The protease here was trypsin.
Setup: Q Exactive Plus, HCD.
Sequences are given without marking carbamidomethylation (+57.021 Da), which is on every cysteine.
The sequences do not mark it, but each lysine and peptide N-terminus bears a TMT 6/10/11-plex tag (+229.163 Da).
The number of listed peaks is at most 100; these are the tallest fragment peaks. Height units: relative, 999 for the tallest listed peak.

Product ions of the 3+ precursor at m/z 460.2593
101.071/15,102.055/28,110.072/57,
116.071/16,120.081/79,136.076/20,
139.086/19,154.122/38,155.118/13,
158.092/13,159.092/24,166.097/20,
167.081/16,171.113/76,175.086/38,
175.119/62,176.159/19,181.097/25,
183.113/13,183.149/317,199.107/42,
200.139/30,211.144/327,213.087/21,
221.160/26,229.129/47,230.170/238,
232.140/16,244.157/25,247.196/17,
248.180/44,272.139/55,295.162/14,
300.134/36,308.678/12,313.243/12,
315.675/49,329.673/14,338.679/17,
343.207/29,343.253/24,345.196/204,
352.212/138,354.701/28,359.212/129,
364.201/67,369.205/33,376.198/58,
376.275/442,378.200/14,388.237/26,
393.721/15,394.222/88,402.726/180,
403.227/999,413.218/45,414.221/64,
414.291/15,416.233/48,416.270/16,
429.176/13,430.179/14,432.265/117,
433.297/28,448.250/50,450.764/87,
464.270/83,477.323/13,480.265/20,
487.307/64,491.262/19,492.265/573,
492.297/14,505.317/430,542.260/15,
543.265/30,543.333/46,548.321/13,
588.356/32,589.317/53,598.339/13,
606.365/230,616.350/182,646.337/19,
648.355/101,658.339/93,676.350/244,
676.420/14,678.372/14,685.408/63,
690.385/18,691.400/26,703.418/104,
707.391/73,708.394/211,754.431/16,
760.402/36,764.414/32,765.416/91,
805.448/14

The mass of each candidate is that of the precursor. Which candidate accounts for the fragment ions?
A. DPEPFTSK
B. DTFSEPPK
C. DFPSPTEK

C, which is DFPSPTEK. Matched b and y ion counts: 2 for A, 2 for B and 9 for C.

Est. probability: 0.99
Assignments: immonium E = 102.06, immonium F = 120.08, tag ion = 230.17, y2-H2O 2+ = 244.16, y4-H2O 2+ = 343.21, b1 = 345.20, y4 2+ = 352.21, y1 = 376.28, a2 = 464.27, y2-H2O = 487.31, b2 = 492.27, y2 = 505.32, y3-H2O = 588.36, b3 = 589.32, y3 = 606.37, a4 = 648.36, b4-H2O = 658.34, b4 = 676.35, y4-H2O = 685.41, y4 = 703.42